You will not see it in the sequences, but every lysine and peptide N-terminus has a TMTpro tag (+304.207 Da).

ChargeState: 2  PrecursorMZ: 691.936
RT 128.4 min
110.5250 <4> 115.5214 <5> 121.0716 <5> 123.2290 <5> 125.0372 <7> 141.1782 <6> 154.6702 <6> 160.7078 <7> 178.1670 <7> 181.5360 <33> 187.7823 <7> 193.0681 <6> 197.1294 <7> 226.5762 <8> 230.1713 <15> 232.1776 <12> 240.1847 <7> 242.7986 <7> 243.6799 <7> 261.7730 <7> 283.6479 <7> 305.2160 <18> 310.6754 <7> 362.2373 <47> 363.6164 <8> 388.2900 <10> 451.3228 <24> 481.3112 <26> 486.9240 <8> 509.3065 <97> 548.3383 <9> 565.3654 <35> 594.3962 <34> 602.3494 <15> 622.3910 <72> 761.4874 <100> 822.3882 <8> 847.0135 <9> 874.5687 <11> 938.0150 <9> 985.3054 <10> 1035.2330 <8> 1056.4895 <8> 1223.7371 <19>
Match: GFIPVNK [0.98]
PTMs: only the fixed ones
Molecular formula: C53[13C]14H109N11[15N]4O15
Calculated monoisotopic mass: 1381.8579 Da
Intensity explained: 63%
Backbone bonds with an ion: 5 of 6
Protein: Apoptosis-inducing factor 3 (Aifm3, Q3TY86)
Neutral mass: 1381.857 Da
Peak annotations: 197.1294: int(PV); 305.2160: cleaved tag; 362.2373: b1; 451.3228: y1; 481.3112: a2; 509.3065: b2; 548.3383: y2-NH3; 565.3654: y2; 594.3962: a3; 622.3910: b3; 761.4874: y4; 874.5687: y5

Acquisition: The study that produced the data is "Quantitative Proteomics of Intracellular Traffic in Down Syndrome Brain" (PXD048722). The sample was taken from Mus musculus. Cortex synaptic (Triton-insoluble) fraction; urea/thiourea extraction, barocycler trypsin digestion, TMTpro 16plex labelling, high-pH reversed-phase fractionation with concatenation; nanoLC C18 on Orbitrap Eclipse with FAIMS (CV -45/-60/-75), HCD MS2. The sample: strain: Ts65Dn x B6C3F1 offspring; material: cerebral cortex synaptic fraction; extract: Triton-insoluble synaptic fraction. The protease used was trypsin.